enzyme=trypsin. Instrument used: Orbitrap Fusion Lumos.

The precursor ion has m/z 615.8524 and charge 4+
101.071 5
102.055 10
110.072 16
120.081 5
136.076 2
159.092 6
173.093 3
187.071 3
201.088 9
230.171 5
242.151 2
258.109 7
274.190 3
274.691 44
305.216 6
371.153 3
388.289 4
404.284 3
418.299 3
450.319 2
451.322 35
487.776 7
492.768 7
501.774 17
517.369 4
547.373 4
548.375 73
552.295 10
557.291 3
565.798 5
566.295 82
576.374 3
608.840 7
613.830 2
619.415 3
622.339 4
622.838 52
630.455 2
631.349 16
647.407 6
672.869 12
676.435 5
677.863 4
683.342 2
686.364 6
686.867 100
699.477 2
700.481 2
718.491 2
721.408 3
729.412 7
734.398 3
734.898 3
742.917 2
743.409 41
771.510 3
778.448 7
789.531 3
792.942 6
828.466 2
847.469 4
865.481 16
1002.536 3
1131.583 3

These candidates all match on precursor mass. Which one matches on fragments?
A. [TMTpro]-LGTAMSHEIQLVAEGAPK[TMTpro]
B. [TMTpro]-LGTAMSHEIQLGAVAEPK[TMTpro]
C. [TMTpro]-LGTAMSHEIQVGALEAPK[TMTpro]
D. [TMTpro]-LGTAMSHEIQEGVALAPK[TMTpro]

Best fit: A

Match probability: 99%
Identified fragments:
101.071 → imm Q
102.055 → imm E
110.072 → imm H
173.093 → int. TA
187.071 → int. EG
201.088 → int. AE
242.151 → int. IQ
258.109 → int. AEG
274.691 → y2++
305.216 → intact tag
418.299 → b1+
451.322 → y1+
492.768 → b7-H2O++
501.774 → b7++
548.375 → y2+
557.291 → b8-H2O++
566.295 → b8++
576.374 → b3+
613.830 → b9-H2O++
619.415 → y3+
622.838 → b9++
647.407 → b4+
676.435 → y4+
677.863 → b10-H2O++
686.867 → b10++
734.398 → b11-H2O++
734.898 → b11-NH3++
743.409 → b11++
778.448 → b5+
792.942 → b12++
828.466 → b13++
847.469 → b6-H2O+
865.481 → b6+
1002.536 → b7+
1131.583 → b8+